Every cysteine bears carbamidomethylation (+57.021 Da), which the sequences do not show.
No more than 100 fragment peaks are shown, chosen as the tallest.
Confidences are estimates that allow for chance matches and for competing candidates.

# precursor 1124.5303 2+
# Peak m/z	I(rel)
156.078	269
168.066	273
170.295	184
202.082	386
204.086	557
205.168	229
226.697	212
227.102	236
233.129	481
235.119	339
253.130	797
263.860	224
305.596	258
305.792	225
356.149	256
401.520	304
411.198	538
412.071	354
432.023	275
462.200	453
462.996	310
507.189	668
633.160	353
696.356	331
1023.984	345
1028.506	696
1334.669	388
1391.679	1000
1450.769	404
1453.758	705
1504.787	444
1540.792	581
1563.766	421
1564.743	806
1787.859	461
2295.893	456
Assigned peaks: y(2) (253.130) | y(14) (1453.758) | y(10) (1028.506) | int(PYMD) (507.189) | y(15) (1540.792) | y(4) (411.198) | b(4) (462.200) | b(2) (202.082) | y(19)^2 (1023.984) | y(2)-18 (235.119) | y(7) (696.356) | y(1) (156.078)
Peptide candidates:
#1 SNPYMDSPQSIGFQATISAPH	fairly high
Precursor error: +8.6 ppm | Backbone bonds with an ion: 9 of 20 | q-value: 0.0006 | Protein match: Protein-L-isoaspartate(D-aspartate) O-methyltransferase (Pcmt1, P23506) | Protein positions: 43-63 | Species: Mus musculus | Observed mass: 2247.046 Da | Order taken from the database: S1-N2, P3-Y4, M5-D6, P8-I11, G12-Q14, A15-I17, S18-A19

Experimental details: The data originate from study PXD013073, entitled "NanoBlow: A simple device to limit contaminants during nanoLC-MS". The sample was taken from Mus musculus. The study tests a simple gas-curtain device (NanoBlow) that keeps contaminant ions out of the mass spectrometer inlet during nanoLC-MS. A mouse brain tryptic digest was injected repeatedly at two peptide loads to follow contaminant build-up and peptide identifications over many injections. Experimental condition: material: brain tryptic digest; dose: 100 ng peptide injected. Protein digestion was performed with trypsin. The instrument was Q Exactive, and the fragmentation method was HCD.